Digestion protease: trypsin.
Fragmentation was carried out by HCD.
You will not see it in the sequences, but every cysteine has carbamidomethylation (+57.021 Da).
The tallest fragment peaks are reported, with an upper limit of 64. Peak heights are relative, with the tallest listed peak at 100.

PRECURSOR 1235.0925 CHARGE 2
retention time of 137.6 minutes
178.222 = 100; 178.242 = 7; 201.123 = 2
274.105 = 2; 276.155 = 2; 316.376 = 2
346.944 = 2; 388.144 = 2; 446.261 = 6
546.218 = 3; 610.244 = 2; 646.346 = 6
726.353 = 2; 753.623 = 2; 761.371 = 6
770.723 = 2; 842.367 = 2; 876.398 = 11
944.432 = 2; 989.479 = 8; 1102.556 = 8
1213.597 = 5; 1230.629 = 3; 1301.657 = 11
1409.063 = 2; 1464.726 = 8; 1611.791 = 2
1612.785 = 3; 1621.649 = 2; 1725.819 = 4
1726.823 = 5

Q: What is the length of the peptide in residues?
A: A total of 23 residues.

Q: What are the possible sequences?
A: VTGNTGDVNFYAQLIDDAEGLEK (99%)

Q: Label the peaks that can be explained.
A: 201.12 b_2; 274.11 internal TGD; 276.16 y_2; 388.14 internal NTGD; 446.26 y_4; 646.35 y_6; 726.35 b_8-H2O; 761.37 y_7; 876.40 y_8; 989.48 y_9; 1102.56 y_10; 1213.60 y_11-NH3; 1230.63 y_11; 1301.66 y_12; 1464.73 y_13; 1611.79 y_14; 1612.79 y_14 iso1; 1725.82 y_15; 1726.82 y_15 iso1